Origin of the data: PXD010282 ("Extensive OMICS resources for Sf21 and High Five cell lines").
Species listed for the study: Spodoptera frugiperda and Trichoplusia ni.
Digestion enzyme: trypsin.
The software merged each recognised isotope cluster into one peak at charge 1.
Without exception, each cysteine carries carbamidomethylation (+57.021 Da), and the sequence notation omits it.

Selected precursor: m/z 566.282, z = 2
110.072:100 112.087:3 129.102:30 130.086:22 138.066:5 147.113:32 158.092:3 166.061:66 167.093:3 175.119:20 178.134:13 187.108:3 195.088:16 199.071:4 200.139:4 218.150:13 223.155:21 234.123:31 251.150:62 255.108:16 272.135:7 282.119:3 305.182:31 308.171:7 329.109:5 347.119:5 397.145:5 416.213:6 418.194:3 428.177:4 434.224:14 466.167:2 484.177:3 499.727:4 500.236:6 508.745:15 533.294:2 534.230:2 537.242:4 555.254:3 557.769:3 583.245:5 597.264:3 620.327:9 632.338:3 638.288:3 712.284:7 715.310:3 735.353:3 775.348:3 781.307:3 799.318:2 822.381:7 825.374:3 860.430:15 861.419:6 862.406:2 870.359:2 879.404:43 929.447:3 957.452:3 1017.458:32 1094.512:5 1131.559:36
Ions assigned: [(175.119, "y1"), (632.338, "y5"), (860.430, "y7"), (272.135, "b2"), (957.452, "b8"), (158.092, "y1-NH3"), (255.108, "b2-NH3"), (929.447, "a8"), (557.769, "p-NH3++"), (1131.559, "p"), (112.087, "imm(R-NH3)")]
Proposed peptide: DRPMNTLER, highly likely
Modified residues: none | Monoisotopic mass: 1130.5502 Da | Matched intensity: 14% | Cleavages seen: 3 of 8 | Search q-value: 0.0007 | Protein: non-specific serine/threonine protein kinase (LOC118272058, A0A2H1VPW2) | Location: 352-360 | Species: Spodoptera frugiperda